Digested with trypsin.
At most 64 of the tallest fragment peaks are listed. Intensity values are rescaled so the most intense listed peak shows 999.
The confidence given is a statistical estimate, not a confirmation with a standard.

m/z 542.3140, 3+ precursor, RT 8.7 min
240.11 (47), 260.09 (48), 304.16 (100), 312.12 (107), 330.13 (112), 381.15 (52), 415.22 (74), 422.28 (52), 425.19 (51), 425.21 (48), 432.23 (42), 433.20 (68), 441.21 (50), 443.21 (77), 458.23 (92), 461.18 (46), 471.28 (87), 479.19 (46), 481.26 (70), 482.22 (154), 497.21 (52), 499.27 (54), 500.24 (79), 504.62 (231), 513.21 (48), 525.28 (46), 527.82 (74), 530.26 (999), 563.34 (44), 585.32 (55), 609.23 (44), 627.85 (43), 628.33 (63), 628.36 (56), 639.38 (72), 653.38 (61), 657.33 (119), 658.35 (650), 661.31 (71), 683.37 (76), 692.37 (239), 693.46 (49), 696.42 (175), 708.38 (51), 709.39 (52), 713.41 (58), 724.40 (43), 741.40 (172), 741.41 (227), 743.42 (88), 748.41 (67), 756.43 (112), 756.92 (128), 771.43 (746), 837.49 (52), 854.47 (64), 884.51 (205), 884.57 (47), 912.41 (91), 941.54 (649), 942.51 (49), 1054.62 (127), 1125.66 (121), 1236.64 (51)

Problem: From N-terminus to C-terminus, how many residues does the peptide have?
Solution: Residue count: 14.

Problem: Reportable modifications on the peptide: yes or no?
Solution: No modifications to list.

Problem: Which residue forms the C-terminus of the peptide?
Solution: Arginine, i.e. R.

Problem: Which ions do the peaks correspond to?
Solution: 530.26 -> y4, 771.43 -> y6, 658.35 -> y5, 941.54 -> y8, 692.37 -> y12^2+, 504.62 -> y13^3+, 741.41 -> b7, 884.51 -> y7, 756.92 -> y13^2+ 13C, 1054.62 -> y9, 1125.66 -> y10, 756.43 -> y13^2+, 330.13 -> int(EEA), 312.12 -> int(EEA-H2O), 304.16 -> y2, 458.23 -> int(KEEA), 471.28 -> y8^2+, 683.37 -> y12-H2O^2+, 527.82 -> y9^2+, 433.20 -> y3, 628.36 -> y11^2+ 13C, 837.49 -> b8-NH3, 563.34 -> y10^2+, 627.85 -> y11^2+

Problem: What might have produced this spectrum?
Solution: IKEEALGLIKPEER
Certainty: firm